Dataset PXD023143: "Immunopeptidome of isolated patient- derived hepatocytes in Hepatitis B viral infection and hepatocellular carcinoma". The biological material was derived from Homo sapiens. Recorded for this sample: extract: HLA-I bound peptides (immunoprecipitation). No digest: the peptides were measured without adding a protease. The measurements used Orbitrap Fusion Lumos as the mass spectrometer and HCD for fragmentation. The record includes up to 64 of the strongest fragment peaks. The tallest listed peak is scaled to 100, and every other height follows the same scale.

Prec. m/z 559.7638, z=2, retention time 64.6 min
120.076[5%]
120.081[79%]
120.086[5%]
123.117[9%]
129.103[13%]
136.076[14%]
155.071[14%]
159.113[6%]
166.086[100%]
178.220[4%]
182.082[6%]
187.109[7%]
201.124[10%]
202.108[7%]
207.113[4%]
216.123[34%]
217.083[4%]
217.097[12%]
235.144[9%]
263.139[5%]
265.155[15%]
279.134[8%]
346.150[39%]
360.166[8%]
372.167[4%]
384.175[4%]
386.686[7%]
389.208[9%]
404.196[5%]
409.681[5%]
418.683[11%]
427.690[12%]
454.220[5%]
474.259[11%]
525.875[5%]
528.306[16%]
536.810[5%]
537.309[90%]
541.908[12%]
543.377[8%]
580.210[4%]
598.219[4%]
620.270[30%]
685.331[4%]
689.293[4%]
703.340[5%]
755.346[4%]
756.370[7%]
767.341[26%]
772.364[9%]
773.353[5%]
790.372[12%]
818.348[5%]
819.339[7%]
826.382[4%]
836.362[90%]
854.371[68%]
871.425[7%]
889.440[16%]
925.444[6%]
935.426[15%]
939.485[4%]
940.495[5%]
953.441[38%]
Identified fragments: 166.09 = y1 +F; 265.16 = y2 +V; 404.20 = b3 +KQM(+15.99); 620.27 = b5 +SE; 767.34 = b6 +F; 384.18 = b6^2; 854.37 = b7 +S; 427.69 = b7^2; 953.44 = b8 +V; 703.34 = b6-CH4SO; 790.37 = b7-CH4SO; 836.36 = b7-H2O; 418.68 = b7-H2O^2; 889.44 = b8-CH4SO; 935.43 = b8-H2O; 826.38 = a7; 925.44 = a8; 159.11 = internal SV-CO; 187.11 = internal SV; 217.08 = internal SE; 120.08 = Imm-F
Peptide call: KQM(+15.99)SEFSVF
Match confidence: 99%
Mods: oxidation on M3 | Precursor mass error: +1.5 ppm | Intensity explained: 55% | Bonds covered: 5 of 8 | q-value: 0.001 | Protein: Toll-like receptor 4 (TLR4, O00206) | Organism: Homo sapiens | Precursor neutral mass: 1117.513 Da